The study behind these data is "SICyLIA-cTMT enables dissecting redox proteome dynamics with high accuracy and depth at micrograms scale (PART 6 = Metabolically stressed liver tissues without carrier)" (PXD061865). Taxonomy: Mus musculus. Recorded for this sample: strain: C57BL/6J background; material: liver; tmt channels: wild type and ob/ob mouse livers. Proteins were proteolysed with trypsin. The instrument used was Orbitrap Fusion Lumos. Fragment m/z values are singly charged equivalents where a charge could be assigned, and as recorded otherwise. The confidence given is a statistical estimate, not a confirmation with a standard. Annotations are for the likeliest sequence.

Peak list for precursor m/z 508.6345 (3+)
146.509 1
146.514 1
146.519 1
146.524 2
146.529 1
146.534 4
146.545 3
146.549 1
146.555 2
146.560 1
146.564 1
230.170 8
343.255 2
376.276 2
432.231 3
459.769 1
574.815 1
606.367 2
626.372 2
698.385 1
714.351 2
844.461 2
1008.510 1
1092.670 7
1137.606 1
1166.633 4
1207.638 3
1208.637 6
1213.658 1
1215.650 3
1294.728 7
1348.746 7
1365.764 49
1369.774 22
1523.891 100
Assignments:
376.276: y(1)
606.367: y(3)
1092.670: y(5)
432.231: b(2)
459.769: b(4)^2
574.815: b(6)^2
1523.891: parent
230.170: cleaved tag
Candidate: [TMT6plex]-SDK[TMT6plex]ETEK[TMT6plex] - 0.90
Modifications: a TMT 6/10/11-plex tag on the N-terminus, a TMT 6/10/11-plex tag on K3 and a TMT 6/10/11-plex tag on K7; Chemical formula: C57[13C]12H117N12[15N]3O22; Monoisotopic mass: 1522.8811 Da; Intensity explained: 49%; Bond coverage: 3 of 6; From protein: Cytoskeleton-associated protein 5 (Ckap5, A2AGT5); Residues: 1809-1815; Species: Mus musculus; Stretches of unproven order: S1-D2, K3-E4, T5-E6